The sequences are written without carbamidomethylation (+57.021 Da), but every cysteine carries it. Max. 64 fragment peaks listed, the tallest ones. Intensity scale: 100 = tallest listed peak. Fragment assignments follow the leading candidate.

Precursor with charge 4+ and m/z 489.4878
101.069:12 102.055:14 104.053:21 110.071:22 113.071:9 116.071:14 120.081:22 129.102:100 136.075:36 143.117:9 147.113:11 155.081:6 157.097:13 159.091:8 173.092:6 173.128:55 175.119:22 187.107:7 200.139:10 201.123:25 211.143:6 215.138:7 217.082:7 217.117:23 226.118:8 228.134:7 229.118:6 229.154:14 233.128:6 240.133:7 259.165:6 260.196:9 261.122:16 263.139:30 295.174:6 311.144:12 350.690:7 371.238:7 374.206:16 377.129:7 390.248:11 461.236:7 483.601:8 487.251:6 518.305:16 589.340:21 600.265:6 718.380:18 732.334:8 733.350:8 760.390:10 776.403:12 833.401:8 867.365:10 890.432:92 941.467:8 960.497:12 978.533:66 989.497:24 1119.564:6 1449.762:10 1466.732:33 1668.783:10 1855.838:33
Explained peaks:
175.12	y1 +R
390.25	y3 +SK
518.31	y4 +Q
589.34	y5 +A
295.17	y5^2
718.38	y6 +E
240.13	y6^3
833.40	y7 +D
890.43	y8 +G
989.50	y9 +V
1855.84	y17
157.10	b2 +VG
350.69	y6-H2O^2
733.35	y13-NH3^2
129.10	a2
263.14	YV internal
102.06	imm E
104.05	imm M
136.08	imm Y
Peptide call: VGMGQKDSYVGDEAQSKR [very high]
Modifications: none; Chemical formula: C80H131N25O30S; Mass error: +0.3 ppm; Matched intensity: 46%; Order not shown by the fragments: M3-Y9, S16-K17

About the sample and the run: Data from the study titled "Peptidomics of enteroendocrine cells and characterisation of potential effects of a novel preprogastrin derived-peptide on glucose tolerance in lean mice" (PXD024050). Species: Mus musculus. Which protease was used? None; the peptides were measured undigested. Data acquired on Q Exactive.